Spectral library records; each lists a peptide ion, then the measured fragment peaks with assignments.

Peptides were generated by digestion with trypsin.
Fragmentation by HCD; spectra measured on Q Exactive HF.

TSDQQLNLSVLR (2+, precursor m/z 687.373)
101.071 13 immonium Q
116.070 7
120.080 10
129.065 8
129.102 21
130.086 5
133.060 10
136.075 16
141.101 9
143.081 9
143.117 4
147.112 6
158.092 4 y1-NH3+
161.091 26 a2+
169.096 8
171.076 9 b2-H2O+
175.118 35 y1+
183.148 6
185.164 7
186.123 5
189.086 29 b2+
195.087 4
203.066 4 internal-SD
226.081 5
228.134 4 internal-LN
240.096 11
242.148 4 internal-QL
244.092 22 internal-DQ
257.124 6 internal-QQ
268.092 4
271.176 5 y2-NH3+
282.180 4
286.101 18 b3-H2O+
288.202 24 y2+
304.112 12 b3+
321.139 17
331.123 7 internal-SDQ
351.186 4
353.180 4
355.123 8
372.149 10 internal-DQQ
387.269 18 y3+
414.160 8 b4-H2O+
432.170 13 b4+
449.196 6
474.301 48 y4+
526.813 11 y9-H2O++
542.219 6 b5-H2O+
543.201 5 b5-NH3+
560.226 9 b5+
587.385 35 y5+
673.311 6 b6+
684.402 5 y6-NH3+
701.427 100 y6+
712.396 4
797.485 6 y7-NH3+
814.510 91 y7+
925.542 13 y8-NH3+
942.569 62 y8+
1053.604 14 y9-NH3+
1070.629 17 y9+
1168.629 5 y10-NH3+
1185.651 20 y10+
1283.652 5
Confidence: 99%